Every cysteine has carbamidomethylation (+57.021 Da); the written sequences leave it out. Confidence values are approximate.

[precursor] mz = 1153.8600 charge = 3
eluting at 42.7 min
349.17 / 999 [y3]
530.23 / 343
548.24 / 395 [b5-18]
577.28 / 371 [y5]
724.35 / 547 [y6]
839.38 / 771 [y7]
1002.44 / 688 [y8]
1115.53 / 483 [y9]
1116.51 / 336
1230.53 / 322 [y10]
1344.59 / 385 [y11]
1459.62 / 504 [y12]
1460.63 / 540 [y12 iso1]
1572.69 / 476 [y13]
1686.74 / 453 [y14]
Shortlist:
1. VSEYSVINDNFGGYDLNLDNDLYDFDISDK: 90%
Monoisotopic mass: 3458.5314 Da
Cleavages seen: 11 of 29
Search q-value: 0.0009
Observed mass: 3458.558 Da
Stretches of unproven order: V1-L16, D26-I27, S28-K30

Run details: The study characterises S-adenosylmethionine synthetase (PfSAMS) of Plasmodium falciparum with a conditional knockdown and proximity-dependent biotin identification (BioID). Parasite lines expressing PfSAMS fused to GFP-BirA were biotin-labelled, and biotinylated proteins from schizonts or gametocytes were enriched on streptavidin and compared with controls to define the PfSAMS interaction network. Recorded for this sample: organism: Plasmodium falciparum; strain: NF54; extract: streptavidin pull-down of biotinylated proteins; method: nanoLC-MS/MS Orbitrap Exploris 480 DDA positive mode. Enzyme used for proteolysis: trypsin. Which fragmentation method? HCD.